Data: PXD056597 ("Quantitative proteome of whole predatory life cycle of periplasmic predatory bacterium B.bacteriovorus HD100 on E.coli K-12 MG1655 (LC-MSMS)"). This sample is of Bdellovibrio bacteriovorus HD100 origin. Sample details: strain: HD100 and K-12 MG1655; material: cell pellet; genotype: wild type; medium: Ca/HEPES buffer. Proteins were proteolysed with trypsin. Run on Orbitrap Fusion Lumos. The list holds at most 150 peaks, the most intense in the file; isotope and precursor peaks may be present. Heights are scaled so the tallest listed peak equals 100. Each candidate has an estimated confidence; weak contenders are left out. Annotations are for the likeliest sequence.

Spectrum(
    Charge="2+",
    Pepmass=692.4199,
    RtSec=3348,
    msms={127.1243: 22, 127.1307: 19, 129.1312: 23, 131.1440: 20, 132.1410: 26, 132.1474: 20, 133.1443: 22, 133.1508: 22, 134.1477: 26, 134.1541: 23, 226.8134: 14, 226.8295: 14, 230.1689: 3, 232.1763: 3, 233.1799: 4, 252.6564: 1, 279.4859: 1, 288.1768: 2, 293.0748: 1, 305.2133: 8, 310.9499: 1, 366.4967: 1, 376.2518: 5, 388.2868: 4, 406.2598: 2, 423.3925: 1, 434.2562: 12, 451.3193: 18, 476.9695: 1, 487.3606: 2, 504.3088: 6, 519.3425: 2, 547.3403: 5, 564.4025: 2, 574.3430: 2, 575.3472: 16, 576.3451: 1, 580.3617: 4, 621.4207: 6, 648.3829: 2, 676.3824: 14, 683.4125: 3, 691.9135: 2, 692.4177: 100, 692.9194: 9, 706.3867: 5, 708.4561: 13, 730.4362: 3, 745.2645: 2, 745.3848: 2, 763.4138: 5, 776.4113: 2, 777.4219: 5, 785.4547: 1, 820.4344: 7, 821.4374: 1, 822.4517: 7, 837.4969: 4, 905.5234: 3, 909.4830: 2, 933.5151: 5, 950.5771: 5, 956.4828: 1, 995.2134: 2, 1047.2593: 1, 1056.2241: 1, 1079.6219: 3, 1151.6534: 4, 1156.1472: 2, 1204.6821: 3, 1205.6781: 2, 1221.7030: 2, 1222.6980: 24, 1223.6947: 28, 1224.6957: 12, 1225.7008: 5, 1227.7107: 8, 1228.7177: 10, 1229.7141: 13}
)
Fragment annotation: {"451.3193": "y1", "564.4025": "y2", "621.4207": "y3", "708.4561": "y4", "837.4969": "y5", "950.5771": "y6", "434.2562": "b1", "547.3403": "b2", "676.3824": "b3", "763.4138": "b4", "820.4344": "b5", "933.5151": "b6", "406.2598": "a1", "519.3425": "a2", "648.3829": "a3", "905.5234": "a6", "683.4125": "precursor-H2O 2+", "692.4177": "precursor 2+", "305.2133": "intact tag", "127.1243": "reporter ion", "127.1307": "reporter ion", "129.1312": "reporter ion", "131.1440": "reporter ion", "132.1410": "reporter ion", "132.1474": "reporter ion", "133.1443": "reporter ion", "133.1508": "reporter ion", "134.1477": "reporter ion", "134.1541": "reporter ion", "692.9194": "precursor 2+ M+1", "821.4374": "b5 M+1"}
Suggested sequence: [TMTpro]-ELESGLK[TMTpro] (confidence 0.99)
Molecular formula: C49[13C]14H108N10[15N]4O19
Theoretical neutral mass: 1382.8266 Da
Intensity explained: 65%
Backbone bonds with an ion: 6 of 6
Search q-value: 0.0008
Taxon: Bdellovibrio bacteriovorus
Measured neutral mass: 1382.825 Da
Order not shown by the fragments: none